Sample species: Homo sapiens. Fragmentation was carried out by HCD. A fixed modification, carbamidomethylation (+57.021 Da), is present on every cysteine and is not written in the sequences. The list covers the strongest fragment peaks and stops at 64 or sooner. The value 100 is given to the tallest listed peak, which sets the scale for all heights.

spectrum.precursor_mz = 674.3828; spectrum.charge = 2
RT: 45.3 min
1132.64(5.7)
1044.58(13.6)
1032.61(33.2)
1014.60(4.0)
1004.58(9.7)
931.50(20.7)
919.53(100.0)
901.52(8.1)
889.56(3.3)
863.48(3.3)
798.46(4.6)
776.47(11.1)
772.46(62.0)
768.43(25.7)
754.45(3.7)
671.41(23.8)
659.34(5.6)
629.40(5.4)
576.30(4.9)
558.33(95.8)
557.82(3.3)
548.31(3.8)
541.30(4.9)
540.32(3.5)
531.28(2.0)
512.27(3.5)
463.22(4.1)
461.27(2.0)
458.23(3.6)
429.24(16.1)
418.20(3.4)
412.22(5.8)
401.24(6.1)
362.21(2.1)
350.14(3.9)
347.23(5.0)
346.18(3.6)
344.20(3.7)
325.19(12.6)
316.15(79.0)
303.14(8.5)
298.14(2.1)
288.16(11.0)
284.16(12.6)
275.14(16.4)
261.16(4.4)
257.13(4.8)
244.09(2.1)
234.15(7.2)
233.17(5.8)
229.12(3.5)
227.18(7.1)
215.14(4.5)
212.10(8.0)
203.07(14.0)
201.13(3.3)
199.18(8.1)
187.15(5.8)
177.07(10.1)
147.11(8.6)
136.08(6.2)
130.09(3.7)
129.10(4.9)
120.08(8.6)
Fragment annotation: y(1) +K at 147.11, y(2) +S at 234.15, y(3) +L at 347.23, y(4) +N at 461.27, y(5) +P at 558.33, y(6) +L at 671.41, y(7) +T at 772.46, y(8) +F at 919.53, y(9) +L at 1032.61, b(2) +SD at 203.07, b(3) +I at 316.15, b(4) +L at 429.24, b(5) +F at 576.30, y(1)-H2O at 129.10, y(1)-NH3 at 130.09, y(5)-H2O at 540.32, y(5)-NH3 at 541.30, y(7)-H2O at 754.45, y(8)-H2O at 901.52, y(9)-H2O at 1014.60, b(3)-H2O at 298.14, b(6)-H2O at 659.34, a(3) at 288.16, a(4) at 401.24, a(5) at 548.31, TL-CO internal at 187.15, IL-CO internal at 199.18, LS internal at 201.13, PN internal at 212.10, TL internal at 215.14, IL internal at 227.18, DI internal at 229.12, LF-CO internal at 233.17, LF internal at 261.16, LPN internal at 325.19, LFT-H2O internal at 344.20, LFT internal at 362.21, PNLS internal at 412.22, F immonium at 120.08
Sequences that fit:
* SDILFTLPNLSK [0.99]
Molecular formula: C62H102N14O19; Monoisotopic mass: 1346.7446 Da; Precursor error: +4.8 ppm; Bond coverage: 10 of 11; Neutral mass: 1346.751 Da